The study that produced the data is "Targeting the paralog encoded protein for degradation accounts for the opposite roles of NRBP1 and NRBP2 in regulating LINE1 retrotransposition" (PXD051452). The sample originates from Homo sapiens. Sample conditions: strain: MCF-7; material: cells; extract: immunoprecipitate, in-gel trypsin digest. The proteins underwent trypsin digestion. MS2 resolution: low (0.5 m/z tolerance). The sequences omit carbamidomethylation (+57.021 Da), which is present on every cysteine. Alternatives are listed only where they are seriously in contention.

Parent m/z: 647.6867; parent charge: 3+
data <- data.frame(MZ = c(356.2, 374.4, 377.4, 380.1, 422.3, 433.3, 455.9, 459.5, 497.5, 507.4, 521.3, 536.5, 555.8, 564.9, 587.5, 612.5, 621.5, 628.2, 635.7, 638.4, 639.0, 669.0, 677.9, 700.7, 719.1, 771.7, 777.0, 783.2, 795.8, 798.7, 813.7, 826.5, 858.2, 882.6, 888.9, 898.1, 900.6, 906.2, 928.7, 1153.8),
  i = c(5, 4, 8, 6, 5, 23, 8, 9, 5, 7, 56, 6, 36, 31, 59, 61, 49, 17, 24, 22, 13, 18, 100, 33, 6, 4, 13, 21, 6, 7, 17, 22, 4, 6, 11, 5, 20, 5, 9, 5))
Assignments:
| m/z | ion |
|---|---|
| 377.4 | y3 |
| 455.9 | b8-H2O++ |
| 507.4 | y9++ |
| 521.3 | b9++ |
| 564.9 | b10++ |
| 587.5 | y5 |
| 612.5 | b11-H2O++ |
| 621.5 | b11++ |
| 669.0 | b12-H2O++ |
| 677.9 | b12++ |
| 700.7 | y6 |
| 783.2 | b14++ |
| 795.8 | y7-H2O |
| 813.7 | y7 |
| 826.5 | b15++ |
| 898.1 | b16++ |
| 900.6 | y8 |
| 928.7 | b8 |
| 1153.8 | y11-H2O |
Top hit: CRPDQLTGLSLLPLSE(+14.02)K
Estimated probability: 90%
PTMs: methylation on E16 | Formula: C84H145N23O27S | Monoisotopic mass: 1940.0401 Da | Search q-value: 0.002 | Source protein: Plectin (PLEC, Q15149) | Protein positions: 3336-3352